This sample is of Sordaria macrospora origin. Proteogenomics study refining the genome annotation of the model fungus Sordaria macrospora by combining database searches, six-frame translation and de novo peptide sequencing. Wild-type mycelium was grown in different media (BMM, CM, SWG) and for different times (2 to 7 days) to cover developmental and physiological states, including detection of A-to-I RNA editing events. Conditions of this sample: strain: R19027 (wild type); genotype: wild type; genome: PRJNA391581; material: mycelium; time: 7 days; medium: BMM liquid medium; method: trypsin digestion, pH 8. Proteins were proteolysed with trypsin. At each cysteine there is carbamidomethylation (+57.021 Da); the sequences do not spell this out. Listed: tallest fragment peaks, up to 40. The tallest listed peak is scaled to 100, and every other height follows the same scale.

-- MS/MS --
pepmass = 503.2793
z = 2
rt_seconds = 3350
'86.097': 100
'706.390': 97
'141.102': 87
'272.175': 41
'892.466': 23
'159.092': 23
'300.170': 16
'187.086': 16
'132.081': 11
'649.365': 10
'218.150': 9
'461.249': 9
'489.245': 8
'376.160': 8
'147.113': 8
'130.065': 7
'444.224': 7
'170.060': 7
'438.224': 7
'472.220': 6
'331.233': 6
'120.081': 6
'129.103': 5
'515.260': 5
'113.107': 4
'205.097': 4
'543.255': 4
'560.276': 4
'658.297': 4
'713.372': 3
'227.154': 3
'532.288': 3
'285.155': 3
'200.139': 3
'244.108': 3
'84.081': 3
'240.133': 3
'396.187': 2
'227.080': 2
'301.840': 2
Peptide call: IWGFGNIAK (99%)
Modified residues: none
Formula: C49H72N12O11
Mass error: -0.3 ppm
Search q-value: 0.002
Source protein: D-isomer specific 2-hydroxyacid dehydrogenase NAD-binding domain-containing protein (SMACR_09303, A0A8S8ZUD4)
Protein's organism: Sordaria macrospora
Cleavage: one end was not made by the enzyme
Residues whose order the peaks leave open: F4-N6
Marked peaks: y1 at 147.113, y2 at 218.150, y3 at 331.233, y6 at 649.365, y7 at 706.390, y8 at 892.466, b2 at 300.170, y1-H2O at 129.103, y2-H2O at 200.139, y8-NH3++ at 438.224, b6-NH3 at 658.297, a2 at 272.175, internal GF at 205.097, internal WG at 244.108, internal GNI at 285.155, internal GFGN at 376.160, imm K-NH3 at 84.081, imm L/I at 86.097, imm F at 120.081, imm W at 159.092